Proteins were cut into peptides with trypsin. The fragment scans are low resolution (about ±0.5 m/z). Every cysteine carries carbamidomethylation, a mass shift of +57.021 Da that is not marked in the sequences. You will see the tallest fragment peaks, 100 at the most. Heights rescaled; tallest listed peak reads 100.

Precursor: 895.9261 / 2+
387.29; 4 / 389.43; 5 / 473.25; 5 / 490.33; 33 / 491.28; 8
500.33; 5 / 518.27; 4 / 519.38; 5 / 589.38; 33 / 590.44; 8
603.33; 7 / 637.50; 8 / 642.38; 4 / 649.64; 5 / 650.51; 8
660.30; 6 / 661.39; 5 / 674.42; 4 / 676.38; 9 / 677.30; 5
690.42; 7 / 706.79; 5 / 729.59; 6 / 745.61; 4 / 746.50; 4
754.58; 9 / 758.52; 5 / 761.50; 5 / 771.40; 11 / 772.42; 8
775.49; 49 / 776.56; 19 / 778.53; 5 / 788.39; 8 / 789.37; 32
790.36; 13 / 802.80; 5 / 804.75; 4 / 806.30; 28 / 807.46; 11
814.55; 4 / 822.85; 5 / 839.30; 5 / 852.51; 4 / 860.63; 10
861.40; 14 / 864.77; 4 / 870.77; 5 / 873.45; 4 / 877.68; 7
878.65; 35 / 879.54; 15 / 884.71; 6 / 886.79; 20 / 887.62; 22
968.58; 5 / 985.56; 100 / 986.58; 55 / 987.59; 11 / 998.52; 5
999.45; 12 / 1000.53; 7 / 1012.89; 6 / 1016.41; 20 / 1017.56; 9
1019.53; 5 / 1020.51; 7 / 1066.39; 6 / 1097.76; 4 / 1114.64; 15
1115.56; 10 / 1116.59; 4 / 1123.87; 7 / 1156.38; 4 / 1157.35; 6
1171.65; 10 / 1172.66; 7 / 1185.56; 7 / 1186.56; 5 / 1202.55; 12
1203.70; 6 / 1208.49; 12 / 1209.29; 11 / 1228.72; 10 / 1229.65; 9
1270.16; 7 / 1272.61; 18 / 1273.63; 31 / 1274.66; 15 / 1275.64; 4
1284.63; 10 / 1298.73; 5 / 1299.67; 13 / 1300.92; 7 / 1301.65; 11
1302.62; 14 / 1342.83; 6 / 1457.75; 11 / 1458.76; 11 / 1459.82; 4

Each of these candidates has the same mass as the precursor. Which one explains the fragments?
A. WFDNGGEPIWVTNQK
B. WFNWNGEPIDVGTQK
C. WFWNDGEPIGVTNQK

Best fit: A
Matches (b and y ions) = 17 for A, 5 for B and 11 for C.

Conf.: 99%
Annotation:
| m/z | ion |
|---|---|
| 473.25 | y4-NH3 |
| 490.33 | y4 |
| 491.28 | y4 M+1 |
| 589.38 | y5 |
| 590.44 | y5 M+1 |
| 603.33 | b5-NH3 |
| 660.30 | b6-NH3 |
| 677.30 | b6 |
| 758.52 | y6-NH3 |
| 775.49 | y6 |
| 776.56 | y6 M+1 |
| 788.39 | b7-H2O |
| 789.37 | b7-NH3 |
| 790.36 | b7-NH3 M+1 |
| 806.30 | b7 |
| 807.46 | b7 M+1 |
| 886.79 | prec-H2O²⁺ |
| 968.58 | y8-NH3 |
| 985.56 | y8 |
| 986.58 | y8 M+1 |
| 998.52 | b9-H2O |
| 999.45 | b9-NH3 |
| 1000.53 | b9-NH3 M+1 |
| 1016.41 | b9 |
| 1017.56 | b9 M+1 |
| 1114.64 | y9 |
| 1115.56 | y9 M+1 |
| 1171.65 | y10 |
| 1172.66 | y10 M+1 |
| 1185.56 | b10-NH3 |
| 1186.56 | b10-NH3 M+1 |
| 1202.55 | b10 |
| 1203.70 | b10 M+1 |
| 1228.72 | y11 |
| 1229.65 | y11 M+1 |
| 1273.63 | a11 |
| 1284.63 | b11-NH3 |
| 1301.65 | b11 |
| 1342.83 | y12 |
| 1457.75 | y13 |
| 1458.76 | y13 M+1 |